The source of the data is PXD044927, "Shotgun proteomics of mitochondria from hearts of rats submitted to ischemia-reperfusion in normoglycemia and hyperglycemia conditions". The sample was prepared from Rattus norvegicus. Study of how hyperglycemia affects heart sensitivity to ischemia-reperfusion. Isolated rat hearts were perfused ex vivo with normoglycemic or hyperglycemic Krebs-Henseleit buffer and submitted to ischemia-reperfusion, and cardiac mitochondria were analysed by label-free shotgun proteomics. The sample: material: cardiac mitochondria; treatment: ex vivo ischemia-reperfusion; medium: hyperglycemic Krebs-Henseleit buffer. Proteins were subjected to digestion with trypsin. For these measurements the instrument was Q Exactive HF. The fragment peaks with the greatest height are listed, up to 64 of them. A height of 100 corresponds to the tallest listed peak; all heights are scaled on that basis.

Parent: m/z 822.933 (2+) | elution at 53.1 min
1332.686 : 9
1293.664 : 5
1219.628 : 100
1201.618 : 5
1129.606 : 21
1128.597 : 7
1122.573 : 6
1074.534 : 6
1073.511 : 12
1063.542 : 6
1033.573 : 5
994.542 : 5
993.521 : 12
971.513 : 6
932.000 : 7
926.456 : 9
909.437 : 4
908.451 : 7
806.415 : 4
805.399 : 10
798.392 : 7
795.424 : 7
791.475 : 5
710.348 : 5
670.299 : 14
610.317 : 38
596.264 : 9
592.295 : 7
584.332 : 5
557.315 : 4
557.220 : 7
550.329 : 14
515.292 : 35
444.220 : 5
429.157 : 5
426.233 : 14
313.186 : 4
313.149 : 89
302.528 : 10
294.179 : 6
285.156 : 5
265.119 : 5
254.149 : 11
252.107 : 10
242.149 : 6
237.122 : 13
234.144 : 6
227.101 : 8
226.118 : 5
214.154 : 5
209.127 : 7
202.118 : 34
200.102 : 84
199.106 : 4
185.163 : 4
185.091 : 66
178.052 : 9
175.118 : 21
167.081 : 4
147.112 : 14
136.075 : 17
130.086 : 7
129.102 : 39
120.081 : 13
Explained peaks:
147.112	y1 +K
294.179	y2 +F
550.329	y4 +KQ
791.475	y6 +QI
1122.573	y9 +ESD
1219.628	y10 +P
610.317	y10 2+
185.091	b2 +[Acetyl]-AA
313.149	b3 +Q
426.233	b4 +I
129.102	y1-H2O
130.086	y1-NH3
1201.618	y10-H2O
167.081	b2-H2O
285.156	a3
199.106	int PE-CO
200.102	int AQ
214.154	int QI-CO
227.101	int PE
242.149	int QI
313.186	int AQI
429.157	int PESD
557.220	int PESDQ
670.299	int PESDQI
120.081	imm F
Matches: {"[Acetyl]-AAQIPESDQIKQFK": "secure, 99%"}
Modified residues: acetylation on the N-terminus
Elemental formula: C73H117N19O24
Intensity explained: 60%
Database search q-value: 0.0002
Protein match: Mitochondrial import inner membrane translocase subunit Tim9 (Timm9, Q9WV97)
Residues: 2-15
Protein's organism: Rattus norvegicus
Residues the ladder does not order: A1-A2, E6-D8, Q9-I10, K11-Q12